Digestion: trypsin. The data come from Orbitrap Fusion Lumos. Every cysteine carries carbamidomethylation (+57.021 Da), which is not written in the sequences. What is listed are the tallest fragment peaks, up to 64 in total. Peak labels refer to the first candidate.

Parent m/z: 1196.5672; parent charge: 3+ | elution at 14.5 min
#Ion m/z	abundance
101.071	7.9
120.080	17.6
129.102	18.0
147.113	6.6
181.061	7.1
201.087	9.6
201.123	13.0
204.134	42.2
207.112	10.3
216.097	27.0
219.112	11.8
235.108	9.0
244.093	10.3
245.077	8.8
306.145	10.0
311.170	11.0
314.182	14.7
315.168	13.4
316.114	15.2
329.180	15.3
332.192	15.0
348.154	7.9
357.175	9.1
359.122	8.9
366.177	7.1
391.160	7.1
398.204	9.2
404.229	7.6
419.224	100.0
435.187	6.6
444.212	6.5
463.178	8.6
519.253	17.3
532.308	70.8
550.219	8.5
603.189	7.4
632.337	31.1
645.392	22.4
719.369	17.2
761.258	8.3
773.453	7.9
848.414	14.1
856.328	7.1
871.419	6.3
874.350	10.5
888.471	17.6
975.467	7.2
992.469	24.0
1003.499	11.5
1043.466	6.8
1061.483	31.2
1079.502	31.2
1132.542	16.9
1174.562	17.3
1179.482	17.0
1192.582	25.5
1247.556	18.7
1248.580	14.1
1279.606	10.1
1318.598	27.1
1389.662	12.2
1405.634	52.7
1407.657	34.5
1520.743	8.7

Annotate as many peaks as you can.
147.11 y1 +K
204.13 y2 +G
332.19 y3 +Q
419.22 y4 +S
532.31 y5 +L
645.39 y6 +I
773.45 y7 +Q
888.47 y8 +D
1003.50 y9 +D
1132.54 y10 +E
1247.56 y11 +D
1318.60 y12 +A
1405.63 y13 +S
404.23 b3 +KFQ
519.25 b4 +D
632.34 b5 +L
719.37 b6 +S
848.41 b7 +E
992.47 b9 +GS
1079.50 b10 +S
1192.58 b11 +I
1279.61 b12 +S
1407.66 b13 +Q
1520.74 b14 +L
129.10 y1-H2O
314.18 y3-H2O
315.17 y3-NH3
444.21 b8-H2O++
1061.48 b10-H2O
1174.56 b11-H2O
1389.66 b13-H2O
201.09 int(AE)
201.12 int(LS)
207.11 int(SF-CO)
216.10 int(SQ)
219.11 int(FA)
235.11 int(SF)
244.09 int(QD)
245.08 int(ED)
306.15 int(SFA)
311.17 int(ISQ-H2O)
316.11 int(AED)
329.18 int(ISQ)
348.15 int(FAE)
357.18 int(QDL)
391.16 int(FQD)
435.19 int(SFAE)
463.18 int(FAED)
101.07 imm Q
120.08 imm F

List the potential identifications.
KFQDLSEGSSISQLSFAEDISADEDDQILSQGK
P(correct): 99%

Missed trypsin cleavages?
Uncut after K1; total 1.

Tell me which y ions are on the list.
y1, y2, y3, y4, y5, y6, y7, y8, y9, y10, y11, y12 and y13.

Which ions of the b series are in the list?
b3, b4, b5, b6, b7, b9, b10, b11, b12, b13 and b14.